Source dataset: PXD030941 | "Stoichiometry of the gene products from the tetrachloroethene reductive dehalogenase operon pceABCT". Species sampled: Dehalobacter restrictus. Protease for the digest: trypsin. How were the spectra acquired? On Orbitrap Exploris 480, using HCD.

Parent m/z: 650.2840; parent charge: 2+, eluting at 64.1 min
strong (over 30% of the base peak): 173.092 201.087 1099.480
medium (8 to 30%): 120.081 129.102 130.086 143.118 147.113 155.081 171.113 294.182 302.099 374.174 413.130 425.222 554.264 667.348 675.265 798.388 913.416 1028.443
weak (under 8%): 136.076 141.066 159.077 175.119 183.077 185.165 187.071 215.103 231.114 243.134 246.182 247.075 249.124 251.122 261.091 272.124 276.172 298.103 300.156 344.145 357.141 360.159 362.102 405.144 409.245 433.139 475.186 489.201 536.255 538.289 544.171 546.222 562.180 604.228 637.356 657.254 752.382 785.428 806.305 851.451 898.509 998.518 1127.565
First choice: AEADDMIEMFK, firm, 99%
Modifications: none
Chemical formula: C55H86N12O20S2
Mass error: +0.9 ppm
Share of listed intensity explained: 72%
Cleavages seen: 9 of 10
From protein: Glutamyl-tRNA(Gln) amidotransferase subunit A (gatA, A0A857DIK4)
Position in protein: 332-342
Taxon: Dehalobacter restrictus
Neutral mass: 1298.553 Da
Assigned peaks: 120.081: Imm-F, 129.102: y1-H2O, 130.086: y1-NH3, 147.113: y1, 159.077: int(AD-CO), 173.092: a2, 183.077: b2-H2O, 187.071: int(AD), 201.087: b2, 243.134: int(IE), 247.075: int(DM), 261.091: int(EM), 272.124: b3, 276.172: y2-H2O, 294.182: y2, 302.099: int(ADD), 360.159: int(DMI), 362.102: int(DDM), 374.174: int(MIE), 425.222: y3, 433.139: int(ADDM), 475.186: int(DDMI), 489.201: int(DMIE), 536.255: y4-H2O, 554.264: y4, 667.348: y5, 798.388: y6, 913.416: y7, 1028.443: y8, 1099.480: y9